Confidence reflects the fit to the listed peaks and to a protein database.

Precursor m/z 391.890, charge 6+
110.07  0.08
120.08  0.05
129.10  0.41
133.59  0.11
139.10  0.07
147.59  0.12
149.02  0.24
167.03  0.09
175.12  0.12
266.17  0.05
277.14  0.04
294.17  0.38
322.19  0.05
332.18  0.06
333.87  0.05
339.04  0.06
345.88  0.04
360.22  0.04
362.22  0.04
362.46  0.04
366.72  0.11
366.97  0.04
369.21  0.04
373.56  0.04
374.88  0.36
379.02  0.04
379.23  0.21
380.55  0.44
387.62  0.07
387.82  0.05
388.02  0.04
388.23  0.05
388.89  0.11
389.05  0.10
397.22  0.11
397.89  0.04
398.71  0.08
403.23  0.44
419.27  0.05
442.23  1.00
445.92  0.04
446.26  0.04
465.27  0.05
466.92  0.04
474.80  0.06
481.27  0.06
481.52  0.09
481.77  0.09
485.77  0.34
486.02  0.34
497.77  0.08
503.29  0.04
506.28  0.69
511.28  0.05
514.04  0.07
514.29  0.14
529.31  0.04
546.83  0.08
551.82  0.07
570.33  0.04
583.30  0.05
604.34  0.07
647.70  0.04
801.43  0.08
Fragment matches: 442.23 is y7++, 506.28 is y8++, 380.55 is y9+++, 403.23 is b11+++, 294.17 is b2, 147.59 is b2++, 175.12 is y1, 388.89 is precursor-H2O^6, 389.05 is precursor-NH3^6, 110.07 is imm. H, 398.71 is y6++, 497.77 is y8-NH3++, 546.83 is b10++, 604.34 is b11++, 474.80 is b8++, 120.08 is imm. F, 322.19 is y2, 583.30 is y4, 266.17 is a2, 446.26 is b4-H2O, 466.92 is y12+++, 445.92 is b12+++, 345.88 is b9+++, 570.33 is y9++, 360.22 is b6++, 277.14 is b2-NH3
Ranked matches:
  RHLGVRTKSGDKKSGRNFFR	high
Modified residues: none
Chemical formula: C101H168N38O27
Matched intensity: 52%
Order not shown by the fragments: R1-H2, L3-R6, T7-K8, G15-R16, N17-F18

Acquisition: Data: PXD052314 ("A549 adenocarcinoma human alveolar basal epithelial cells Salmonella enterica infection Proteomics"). Organisms in this study: Escherichia coli and Homo sapiens. The sample: strain: A549; material: cells. Take into account that no protease digestion was applied to these peptides. Run on Orbitrap Exploris 480, fragmented with HCD.